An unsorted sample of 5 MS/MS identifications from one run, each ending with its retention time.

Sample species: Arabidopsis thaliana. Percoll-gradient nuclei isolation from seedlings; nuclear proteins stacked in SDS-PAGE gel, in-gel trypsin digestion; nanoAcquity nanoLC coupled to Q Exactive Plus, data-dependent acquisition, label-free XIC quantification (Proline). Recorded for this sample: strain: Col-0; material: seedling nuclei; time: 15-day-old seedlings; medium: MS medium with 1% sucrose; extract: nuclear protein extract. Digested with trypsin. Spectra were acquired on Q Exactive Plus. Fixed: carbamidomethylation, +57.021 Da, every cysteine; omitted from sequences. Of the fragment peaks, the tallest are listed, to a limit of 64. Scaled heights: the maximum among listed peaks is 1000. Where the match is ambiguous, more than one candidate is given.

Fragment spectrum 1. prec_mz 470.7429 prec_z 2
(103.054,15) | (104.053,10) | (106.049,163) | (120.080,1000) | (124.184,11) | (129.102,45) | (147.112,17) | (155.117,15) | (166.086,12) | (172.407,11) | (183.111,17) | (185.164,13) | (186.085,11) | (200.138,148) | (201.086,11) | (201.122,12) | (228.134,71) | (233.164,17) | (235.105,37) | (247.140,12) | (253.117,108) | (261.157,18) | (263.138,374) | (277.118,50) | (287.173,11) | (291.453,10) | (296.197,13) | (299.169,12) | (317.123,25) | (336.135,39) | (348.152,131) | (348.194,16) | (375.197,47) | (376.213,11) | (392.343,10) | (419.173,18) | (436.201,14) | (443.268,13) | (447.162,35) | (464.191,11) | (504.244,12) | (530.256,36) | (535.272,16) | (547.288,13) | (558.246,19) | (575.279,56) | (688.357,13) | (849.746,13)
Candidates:
#1 NLFEALFS (confidence 0.99)
Annotation: 106.049: y1, 120.080: imm. F, 200.138: a2, 201.086: internal EA, 228.134: b2, 233.164: internal LF-28, 235.105: y2-18, 253.117: y2, 261.157: internal LF, 277.118: internal FE, 348.152: internal FEA, 348.194: y3-18, 375.197: b3, 504.244: b4, 547.288: a5, 558.246: b5-17, 575.279: b5, 688.357: b6
RT: 69.1 min

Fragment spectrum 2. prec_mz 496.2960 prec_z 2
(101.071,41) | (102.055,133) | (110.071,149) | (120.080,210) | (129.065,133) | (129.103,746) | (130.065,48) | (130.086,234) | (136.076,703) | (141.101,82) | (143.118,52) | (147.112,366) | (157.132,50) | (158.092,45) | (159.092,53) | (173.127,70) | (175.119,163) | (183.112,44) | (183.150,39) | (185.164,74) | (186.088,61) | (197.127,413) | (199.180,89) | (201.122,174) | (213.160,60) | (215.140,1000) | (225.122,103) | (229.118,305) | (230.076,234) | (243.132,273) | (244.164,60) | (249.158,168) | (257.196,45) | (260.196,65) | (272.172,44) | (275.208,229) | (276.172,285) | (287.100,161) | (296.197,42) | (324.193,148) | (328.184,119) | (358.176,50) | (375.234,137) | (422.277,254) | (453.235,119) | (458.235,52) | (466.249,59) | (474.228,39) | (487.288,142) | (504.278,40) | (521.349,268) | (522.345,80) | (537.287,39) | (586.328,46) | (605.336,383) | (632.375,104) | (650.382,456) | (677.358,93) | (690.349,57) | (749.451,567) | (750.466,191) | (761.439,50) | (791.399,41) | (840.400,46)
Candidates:
#1 EIVEVFKK (confidence 0.99)
Annotation: 102.055: a1, 120.080: imm. F, 129.103: y1-18, 130.086: y1-17, 147.112: y1, 185.164: internal IV-28, 201.122: internal VE-28, 213.160: internal IV, 215.140: a2, 225.122: b2-18, 229.118: internal VE, 243.132: b2, 257.196: y2-18, 275.208: y2, 276.172: internal FK, 324.193: b3-18, 328.184: internal VEV, 375.234: y6^2, 422.277: y3, 453.235: b4-18, 487.288: precursor-18^2, 504.278: internal EVFK, 521.349: y4, 632.375: y5-18, 650.382: y5, 749.451: y6
RT: 21.8 min

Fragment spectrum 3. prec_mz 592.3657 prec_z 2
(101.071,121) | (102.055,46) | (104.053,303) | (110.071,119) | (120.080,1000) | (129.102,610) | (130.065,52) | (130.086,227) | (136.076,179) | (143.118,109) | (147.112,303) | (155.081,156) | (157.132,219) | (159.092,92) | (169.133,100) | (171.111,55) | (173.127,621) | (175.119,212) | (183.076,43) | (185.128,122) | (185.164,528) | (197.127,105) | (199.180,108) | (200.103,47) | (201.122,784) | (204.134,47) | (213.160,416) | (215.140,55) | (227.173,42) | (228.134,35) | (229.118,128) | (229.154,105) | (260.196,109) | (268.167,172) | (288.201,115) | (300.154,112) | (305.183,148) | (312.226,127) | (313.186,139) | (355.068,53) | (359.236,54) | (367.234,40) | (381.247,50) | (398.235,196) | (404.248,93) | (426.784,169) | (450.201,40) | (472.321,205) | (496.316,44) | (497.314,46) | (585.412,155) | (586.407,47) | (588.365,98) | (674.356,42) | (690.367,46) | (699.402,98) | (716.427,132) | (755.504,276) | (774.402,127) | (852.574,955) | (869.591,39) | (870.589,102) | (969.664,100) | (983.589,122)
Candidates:
#1 SLMPGLLLAIR (confidence 0.99)
Annotation: 104.053: imm. M, 173.127: a2, 175.119: y1, 201.122: b2, 288.201: y2, 359.236: y3, 381.247: internal PGLL, 426.784: y8^2, 472.321: y4, 585.412: y5, 755.504: y7, 852.574: y8, 983.589: y9
RT: 61.6 min

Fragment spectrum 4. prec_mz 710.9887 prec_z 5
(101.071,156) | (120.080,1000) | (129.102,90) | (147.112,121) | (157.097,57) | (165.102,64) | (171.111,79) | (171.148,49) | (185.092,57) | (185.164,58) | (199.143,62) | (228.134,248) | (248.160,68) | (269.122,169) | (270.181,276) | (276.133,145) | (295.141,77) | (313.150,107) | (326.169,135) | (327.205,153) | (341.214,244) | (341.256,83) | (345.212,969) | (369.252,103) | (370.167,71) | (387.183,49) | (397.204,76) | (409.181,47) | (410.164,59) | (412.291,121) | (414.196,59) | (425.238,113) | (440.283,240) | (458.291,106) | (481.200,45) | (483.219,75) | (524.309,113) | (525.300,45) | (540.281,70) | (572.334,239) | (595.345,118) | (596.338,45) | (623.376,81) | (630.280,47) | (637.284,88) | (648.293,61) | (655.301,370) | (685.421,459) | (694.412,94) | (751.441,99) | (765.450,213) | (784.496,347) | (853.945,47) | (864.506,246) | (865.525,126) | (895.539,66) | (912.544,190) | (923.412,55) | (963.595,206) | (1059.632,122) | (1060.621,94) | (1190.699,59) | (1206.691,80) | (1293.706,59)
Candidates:
#1 VGLVAPIDVVVQPGNTGLDPSQTSFFQVLNIPTK (confidence 0.99)
Annotation: 101.071: imm. Q, 120.080: imm. F, 129.102: a2, 147.112: y1, 157.097: b2, 171.111: internal GL, 171.148: internal VV-28, 185.092: internal PS, 199.143: internal VV, 228.134: internal VQ, 248.160: y2, 269.122: internal PGN, 270.181: b3, 276.133: internal FQ, 295.141: internal FF, 313.150: internal PSQ, 326.169: internal PID, 327.205: y3-18, 341.256: a4, 345.212: y3, 369.252: b4, 387.183: internal TGLD, 397.204: internal APID, 412.291: a5, 414.196: internal PSQT, 425.238: internal PIDV, 440.283: b5, 458.291: y4, 483.219: internal TSFF, 524.309: internal PIDVV, 572.334: y5, 595.345: y10-17^2, 623.376: internal PIDVVV, 648.293: internal PSQTSF, 685.421: y6, 765.450: b8, 784.496: y7, 853.945: y15^2, 864.506: b9, 895.539: y8-17, 912.544: y8, 963.595: b10, 1059.632: y9, 1190.699: b12, 1206.691: y10, 1293.706: y11
RT: 77.1 min

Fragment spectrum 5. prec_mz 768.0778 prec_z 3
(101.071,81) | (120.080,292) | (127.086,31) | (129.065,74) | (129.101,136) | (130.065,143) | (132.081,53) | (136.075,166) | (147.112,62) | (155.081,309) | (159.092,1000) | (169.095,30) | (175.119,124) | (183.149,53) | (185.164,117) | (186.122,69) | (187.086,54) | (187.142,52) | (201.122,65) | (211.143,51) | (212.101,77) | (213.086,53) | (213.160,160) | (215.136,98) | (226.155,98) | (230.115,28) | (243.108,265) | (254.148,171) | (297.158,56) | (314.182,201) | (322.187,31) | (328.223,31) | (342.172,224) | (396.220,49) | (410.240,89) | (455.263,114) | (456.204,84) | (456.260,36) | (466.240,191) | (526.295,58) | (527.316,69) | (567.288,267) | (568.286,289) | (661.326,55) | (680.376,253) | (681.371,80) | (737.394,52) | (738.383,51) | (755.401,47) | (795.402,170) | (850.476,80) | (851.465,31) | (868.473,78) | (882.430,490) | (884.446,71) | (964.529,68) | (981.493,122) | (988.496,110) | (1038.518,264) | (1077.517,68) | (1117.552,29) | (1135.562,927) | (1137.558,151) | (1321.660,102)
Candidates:
#1 GANVLAQTLLWPGVSDLTGSFR (confidence 0.99)
Annotation: 101.071: a2, 120.080: imm. F, 127.086: internal PG-28, 129.065: b2, 155.081: internal PG, 159.092: imm. W, 175.119: y1, 185.164: internal VL-28, 187.142: internal TL-28, 212.101: internal QT-18, 213.160: internal VL, 215.136: internal TL, 230.115: internal QT, 243.108: b3, 254.148: internal PGV, 314.182: a4, 322.187: y2, 328.223: internal TLL, 342.172: b4, 455.263: b5, 456.204: internal PGVSD, 466.240: y4, 526.295: b6, 567.288: y5, 568.286: y11^2, 661.326: y12^2, 680.376: y6, 737.394: b8-18, 738.383: b8-17, 755.401: b8, 795.402: y7, 850.476: b9-18, 851.465: b9-17, 868.473: b9, 882.430: y8, 964.529: b10-17, 981.493: y9, 1038.518: y10, 1117.552: y11-18, 1135.562: y11, 1321.660: y12
RT: 71.5 min